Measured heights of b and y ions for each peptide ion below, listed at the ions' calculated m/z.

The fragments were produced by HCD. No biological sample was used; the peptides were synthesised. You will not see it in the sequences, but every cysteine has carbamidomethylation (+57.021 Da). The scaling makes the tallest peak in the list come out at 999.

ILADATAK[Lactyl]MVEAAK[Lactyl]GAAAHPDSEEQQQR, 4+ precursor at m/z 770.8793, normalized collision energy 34
175.119 332 [y(1)]; 227.175 199 [b(2)]; 303.178 36 [y(2)]; 409.194 55 [y(6)(2+)]; 413.239 49 [b(4)]; 428.742 50 [b(8)(2+)]; 494.263 32 [b(9)(2+)]; 558.749 47 [y(9)(2+)]; 608.318 74 [b(11)(2+)]; 627.279 93 [y(10)(2+)]
656.361 346 [b(7)]; 662.797 52 [y(11)(2+)]; 679.355 56 [b(13)(2+)]; 688.337 55 [y(5)]; 698.316 49 [y(12)(2+)]; 733.835 49 [y(13)(2+)]; 762.345 435 [y(14)(2+)]; 817.380 51 [y(6)]; 856.477 177 [b(8)]; 862.403 170 [y(15)(2+)]
897.922 140 [y(16)(2+)]; 904.412 208 [y(7)]; 914.480 84 [b(18)(2+)]; 933.440 150 [y(17)(2+)]; 987.518 111 [b(9)]; 997.962 82 [y(18)(2+)]; 1019.439 73 [y(8)]; 1031.536 43 [b(20)(2+)]; 1047.496 42 [y(19)(2+)]; 1116.492 999 [y(9)]
1253.551 218 [y(10)]; 1324.588 61 [y(11)]; 1357.703 54 [b(13)]; 1523.683 67 [y(14)]

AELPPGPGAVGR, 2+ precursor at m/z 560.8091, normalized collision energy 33
175.119 90 [y(1)]; 201.087 162 [b(2)]; 232.140 6 [y(2)]; 278.664 41 [y(6)(2+)]; 307.174 11 [y(7)(2+)]; 314.171 25 [b(3)]; 355.701 198 [y(8)(2+)]; 402.246 7 [y(4)]; 404.227 999 [y(9)(2+)]; 411.224 11 [b(4)]
459.267 12 [y(5)]; 460.769 9 [y(10)(2+)]; 556.320 53 [y(6)]; 613.342 66 [y(7)]; 710.394 326 [y(8)]; 790.409 22 [b(9)]; 807.447 310 [y(9)]; 920.531 16 [y(10)]

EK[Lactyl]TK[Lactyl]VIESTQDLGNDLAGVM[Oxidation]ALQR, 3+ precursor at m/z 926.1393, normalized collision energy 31
175.119 999 [y(1)]; 303.178 419 [y(2)]; 365.703 111 [b(5)(2+)]; 416.262 44 [y(3)]; 422.245 117 [b(6)(2+)]; 431.214 214 [b(3)]; 487.299 83 [y(4)]; 530.282 136 [b(8)(2+)]; 602.311 127 [y(11)(2+)]; 631.330 228 [b(4)]
634.334 526 [y(5)]; 702.349 214 [b(11)(2+)]; 730.398 281 [b(5)]; 733.403 51 [y(6)]; 790.424 629 [y(7)]; 843.482 191 [b(6)]; 861.461 442 [y(8)]; 972.525 67 [b(7)]; 974.545 69 [y(9)]; 993.997 75 [b(17)(2+)]
1059.557 25 [b(8)]; 1089.572 97 [y(10)]; 1173.602 33 [y(21)(2+)]; 1260.636 160 [y(12)]; 1288.663 285 [b(10)]; 1373.721 75 [y(13)]; 1403.690 30 [b(11)]

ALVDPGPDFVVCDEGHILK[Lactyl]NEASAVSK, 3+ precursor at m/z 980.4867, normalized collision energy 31
147.113 350 [y(1)]; 185.128 999 [b(2)]; 234.145 256 [y(2)]; 284.197 157 [b(3)]; 333.213 26 [y(3)]; 346.185 60 [y(7)(2+)]; 399.224 195 [b(4)]; 404.250 58 [y(4)]; 491.282 266 [y(5)]; 496.277 68 [b(5)]
562.320 204 [y(6)]; 650.351 88 [b(7)]; 684.878 96 [y(12)(2+)]; 691.362 106 [y(7)]; 805.405 153 [y(8)]; 854.885 58 [b(16)(2+)]; 915.439 28 [y(16)(2+)]; 1005.521 25 [y(9)]; 1118.605 229 [y(10)]; 1194.081 35 [y(21)(2+)]
1231.689 63 [y(11)]; 1385.641 57 [b(13)]; 1397.174 16 [b(26)(2+)]

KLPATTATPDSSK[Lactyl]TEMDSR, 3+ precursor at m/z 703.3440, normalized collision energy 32
175.119 132 [y(1)]; 242.186 130 [b(2)]; 256.166 12 [b(5)(2+)]; 262.151 709 [y(2)]; 306.689 16 [b(6)(2+)]; 339.239 8 [b(3)]; 342.208 25 [b(7)(2+)]; 369.658 44 [y(6)(2+)]; 377.178 142 [y(3)]; 392.732 77 [b(8)(2+)]
410.276 34 [b(4)]; 469.716 112 [y(7)(2+)]; 498.772 6 [b(10)(2+)]; 508.218 285 [y(4)]; 511.324 47 [b(5)]; 513.232 28 [y(8)(2+)]; 585.804 10 [b(12)(2+)]; 612.372 63 [b(6)]; 637.261 375 [y(5)]; 662.788 400 [y(11)(2+)]
683.409 157 [b(7)]; 685.862 17 [b(13)(2+)]; 713.312 40 [y(12)(2+)]; 736.386 18 [b(14)(2+)]; 738.309 999 [y(6)]; 784.456 405 [b(8)]; 799.354 16 [y(14)(2+)]; 800.907 8 [b(15)(2+)]; 933.923 10 [y(17)(2+)]; 938.425 264 [y(7)]
996.536 86 [b(10)]; 1025.457 140 [y(8)]; 1083.568 85 [b(11)]; 1112.489 152 [y(9)]; 1170.600 75 [b(12)]; 1227.516 61 [y(10)]; 1324.568 139 [y(11)]; 1370.716 15 [b(13)]; 1425.616 27 [y(12)]

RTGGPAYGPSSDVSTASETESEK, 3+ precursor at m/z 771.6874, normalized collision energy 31
147.113 360 [y(1)]; 158.092 15 [b(3)(2+)]; 235.130 78 [b(5)(2+)]; 270.648 11 [b(6)(2+)]; 276.155 298 [y(2)]; 352.180 138 [b(7)(2+)]; 363.187 325 [y(3)]; 372.199 154 [b(4)]; 380.690 116 [b(8)(2+)]; 405.180 35 [y(7)(2+)]
492.230 212 [y(4)]; 516.249 71 [b(11)(2+)]; 540.289 579 [b(6)]; 573.762 382 [b(12)(2+)]; 593.278 242 [y(5)]; 623.297 139 [b(13)(2+)]; 666.813 137 [b(14)(2+)]; 703.352 899 [b(7)]; 717.336 28 [b(15)(2+)]; 722.320 189 [y(6)]
752.855 65 [b(16)(2+)]; 760.374 945 [b(8)]; 777.344 86 [y(15)(2+)]; 809.352 805 [y(7)]; 880.389 255 [y(8)]; 944.458 189 [b(10)]; 981.437 408 [y(9)]; 1031.490 87 [b(11)]; 1068.469 999 [y(10)]; 1146.517 651 [b(12)]
1167.538 136 [y(11)]; 1245.586 24 [b(13)]; 1282.564 27 [y(12)]; 1332.618 18 [b(14)]; 1369.597 49 [y(13)]; 1456.629 11 [y(14)]; 1610.703 15 [y(16)]

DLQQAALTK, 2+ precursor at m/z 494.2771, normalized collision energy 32
147.113 999 [y(1)]; 229.118 656 [b(2)]; 248.160 666 [y(2)]; 316.192 16 [y(6)(2+)]; 357.177 234 [b(3)]; 361.245 504 [y(3)]; 380.222 167 [y(7)(2+)]; 432.282 413 [y(4)]; 436.764 94 [y(8)(2+)]; 503.319 680 [y(5)]
556.273 23 [b(5)]; 627.310 62 [b(6)]; 631.377 993 [y(6)]; 740.394 55 [b(7)]; 759.436 816 [y(7)]; 872.520 18 [y(8)]